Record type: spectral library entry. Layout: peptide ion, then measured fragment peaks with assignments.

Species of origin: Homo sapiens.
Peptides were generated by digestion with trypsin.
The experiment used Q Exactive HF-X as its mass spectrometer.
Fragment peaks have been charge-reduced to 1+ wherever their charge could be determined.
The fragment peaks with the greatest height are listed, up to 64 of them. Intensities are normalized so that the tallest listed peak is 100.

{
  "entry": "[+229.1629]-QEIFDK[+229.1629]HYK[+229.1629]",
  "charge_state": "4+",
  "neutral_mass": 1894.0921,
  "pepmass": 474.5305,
  "mz": [102.055, 110.071, 120.081, 136.076, 158.092, 175.119, 175.156, 188.160, 213.221, 229.167, 230.170, 234.168, 239.652, 248.166, 273.135, 289.133, 301.129, 306.159, 313.244, 329.238, 330.233, 330.270, 358.229, 376.276, 383.215, 433.298, 442.323, 459.276, 467.329, 487.271, 495.324, 513.360, 539.339, 570.357, 572.360, 600.355, 614.409, 619.323, 620.360, 642.403, 676.398, 729.424, 747.423, 789.428, 790.425, 793.436, 862.450, 877.531, 879.476, 992.557, 1033.655, 1063.583, 1139.627, 1148.683, 1191.715, 1219.708, 1265.819, 1295.751, 1328.773, 1356.766, 1421.946, 1537.875, 1738.976, 1895.102],
  "intensity": [7, 66, 28, 13, 5, 14, 5, 3, 5, 3, 100, 11, 5, 9, 3, 3, 3, 23, 7, 4, 5, 7, 28, 52, 4, 7, 5, 11, 4, 67, 4, 8, 67, 3, 7, 26, 3, 3, 6, 19, 28, 4, 4, 6, 13, 8, 33, 6, 4, 6, 30, 5, 8, 16, 11, 50, 3, 24, 12, 7, 5, 3, 10, 48],
  "ion": ["immonium E", "immonium H", "immonium F", "immonium Y", "", "", "", "", "", "", "whole tag", "", "", "", "internal HY-CO", "", "internal HY", "", "", "", "a1", "", "b1", "y1", "", "", "", "a2", "internal K[+229.1629]H-CO", "b2", "internal K[+229.1629]H", "", "y2", "", "a3", "b3", "", "", "internal FDK[+229.1629]", "", "y3", "", "b4", "", "", "", "b5", "", "", "", "y4", "", "", "y5", "a6", "b6", "", "y6", "a7", "b7", "", "y8", "", "p"]
}
Assignment confidence: very strong

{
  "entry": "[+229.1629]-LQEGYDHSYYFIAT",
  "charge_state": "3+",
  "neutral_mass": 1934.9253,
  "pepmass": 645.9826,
  "mz": [101.071, 102.055, 110.071, 120.065, 120.081, 136.076, 159.092, 173.092, 175.119, 185.092, 191.103, 213.087, 225.098, 230.114, 230.170, 244.093, 248.181, 272.172, 313.150, 315.259, 341.145, 343.254, 376.276, 386.296, 414.291, 426.235, 454.229, 471.312, 473.328, 483.313, 489.360, 539.339, 565.277, 600.355, 618.381, 652.423, 657.377, 767.450, 792.444, 820.439, 824.574, 837.470, 838.488, 852.570, 929.656, 935.467, 951.571, 1044.531, 1054.515, 1072.526, 1113.552, 1116.702, 1123.536, 1131.563, 1141.547, 1159.558, 1276.615, 1294.627, 1304.610, 1322.621, 1439.680, 1457.689, 1485.684, 1936.117],
  "intensity": [7, 7, 31, 21, 29, 18, 4, 19, 5, 4, 11, 9, 5, 3, 41, 4, 4, 4, 3, 9, 23, 26, 24, 6, 22, 2, 3, 3, 4, 100, 5, 13, 3, 4, 35, 10, 4, 11, 3, 5, 3, 2, 15, 14, 12, 35, 5, 23, 3, 41, 8, 3, 4, 18, 73, 66, 15, 17, 35, 16, 4, 11, 10, 19],
  "ion": ["immonium Q", "y1-H2O", "immonium H", "y1", "immonium F", "immonium Y", "", "y2-H2O", "", "", "y2", "", "internal HS", "", "whole tag", "", "", "", "", "a1", "", "b1", "", "", "", "", "", "b2", "", "", "", "", "", "b3", "", "", "b4", "", "a5", "b5", "", "", "", "", "", "b6", "", "a7", "b7-H2O", "b7", "", "", "", "a8", "b8-H2O", "b8", "", "a9", "b9-H2O", "b9", "", "a10", "b10", ""]
}
Assignment confidence: very strong

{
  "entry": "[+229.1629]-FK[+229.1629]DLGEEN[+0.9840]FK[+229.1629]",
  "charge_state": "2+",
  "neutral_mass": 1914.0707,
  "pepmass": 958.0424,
  "mz": [110.071, 155.126, 156.123, 157.133, 173.150, 175.157, 176.160, 186.153, 213.131, 230.170, 248.181, 349.244, 376.276, 377.239, 523.345, 592.366, 638.373, 644.384, 693.402, 706.504, 734.499, 757.467, 767.415, 770.430, 849.525, 935.542, 949.542, 953.479, 954.481, 962.610, 963.609, 1019.633, 1066.564, 1120.681, 1148.675, 1163.581, 1181.591, 1237.625, 1250.724, 1277.717, 1295.731, 1392.743, 1540.814, 1557.828, 1685.919, 1740.935, 1742.949, 1758.959, 1759.960, 1916.085],
  "intensity": [1, 2, 3, 3, 4, 2, 2, 1, 10, 35, 2, 2, 13, 4, 78, 3, 9, 1, 2, 1, 6, 2, 3, 1, 28, 1, 5, 1, 2, 2, 2, 2, 8, 2, 7, 1, 2, 7, 2, 6, 6, 38, 2, 2, 3, 2, 3, 6, 39, 100],
  "ion": ["", "", "", "", "", "", "", "", "", "whole tag", "", "a1", "y1", "b1", "y2", "", "y3", "", "", "a2", "b2", "", "y4", "", "b3", "", "", "y6", "", "b4", "b4 13C", "b5", "y7", "a6", "b6", "y8-H2O", "y8", "", "", "b7", "", "b8", "", "", "", "", "", "", "", ""]
}
Assignment confidence: very strong

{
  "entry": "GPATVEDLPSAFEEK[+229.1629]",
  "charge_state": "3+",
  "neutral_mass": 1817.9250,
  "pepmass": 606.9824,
  "mz": [102.055, 103.054, 110.071, 115.087, 120.081, 136.076, 155.081, 157.097, 157.133, 167.082, 173.128, 173.150, 175.119, 176.160, 185.092, 188.160, 191.118, 195.077, 201.123, 213.087, 217.082, 219.113, 226.119, 229.118, 230.170, 238.119, 241.082, 248.180, 249.124, 252.134, 256.129, 270.146, 277.118, 309.156, 327.166, 344.145, 351.204, 376.276, 393.233, 408.224, 426.234, 460.224, 487.308, 505.318, 537.267, 597.336, 613.284, 616.351, 634.362, 652.294, 670.304, 765.379, 781.430, 783.389, 852.468, 939.499, 1036.553, 1057.606, 1765.051, 1820.103, 1967.223, 2115.196, 2252.296, 2270.308],
  "intensity": [9, 5, 15, 3, 100, 9, 12, 4, 3, 17, 5, 4, 9, 3, 6, 3, 6, 3, 10, 4, 3, 3, 8, 4, 55, 10, 3, 14, 12, 11, 6, 5, 9, 9, 5, 5, 3, 68, 5, 5, 3, 4, 11, 67, 3, 3, 4, 13, 46, 4, 6, 7, 19, 8, 6, 6, 3, 3, 3, 31, 3, 9, 3, 31],
  "ion": ["immonium E", "", "", "", "immonium F", "", "b2", "internal PS-CO", "", "internal PS-H2O", "internal TV-CO", "", "", "", "internal PS", "", "internal AF-CO", "", "internal TV", "", "", "internal AF", "b3", "internal VE", "whole tag", "internal PSA-H2O", "", "", "internal FE-CO", "internal PAT-H2O", "internal PSA", "internal PAT", "internal FE", "b4-H2O", "b4", "internal VED", "", "y1", "", "b5-H2O", "b5", "", "y2-H2O", "y2", "b6-H2O", "", "internal PATVED", "y3-H2O", "y3", "b7-H2O", "b7", "b8-H2O", "y4", "b8", "y5", "y6", "y7", "", "", "", "", "", "", ""]
}
Assignment confidence: very strong

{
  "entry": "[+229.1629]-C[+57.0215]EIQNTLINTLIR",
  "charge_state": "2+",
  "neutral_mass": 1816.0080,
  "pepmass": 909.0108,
  "mz": [110.071, 136.076, 150.091, 169.134, 175.119, 176.107, 197.128, 209.128, 230.170, 235.144, 248.180, 249.098, 261.160, 267.109, 269.161, 287.175, 294.185, 313.191, 346.212, 362.205, 372.229, 376.275, 379.238, 390.200, 464.291, 491.248, 519.243, 550.346, 632.327, 635.399, 708.399, 720.451, 759.380, 760.387, 805.505, 823.515, 874.429, 886.997, 890.557, 945.468, 957.465, 975.477, 1028.511, 1046.520, 1057.632, 1088.561, 1185.693, 1201.649, 1242.640, 1298.777, 1303.801, 1427.821, 1587.845, 1642.867, 1660.889, 1700.919, 1799.988, 1817.014, 1915.015, 1984.035, 2002.046, 2087.138, 2115.131, 2214.200],
  "intensity": [18, 9, 6, 5, 17, 5, 5, 7, 28, 14, 4, 3, 20, 3, 13, 15, 5, 7, 5, 6, 6, 6, 10, 12, 8, 6, 20, 5, 8, 5, 5, 8, 4, 7, 17, 7, 4, 5, 41, 6, 9, 14, 9, 14, 5, 9, 9, 4, 6, 8, 4, 5, 6, 6, 40, 12, 12, 100, 15, 10, 9, 4, 4, 4],
  "ion": ["", "", "", "", "y1", "", "", "", "whole tag", "", "", "", "", "", "", "", "", "", "", "a1", "", "", "", "b1", "", "a2", "b2", "", "b3", "", "", "", "", "b4", "", "", "b5", "", "", "", "b6-H2O", "b6", "", "", "y9", "b7", "y10", "b8", "", "y11", "", "y12", "", "", "", "", "", "p", "", "", "", "", "", ""]
}
Assignment confidence: very strong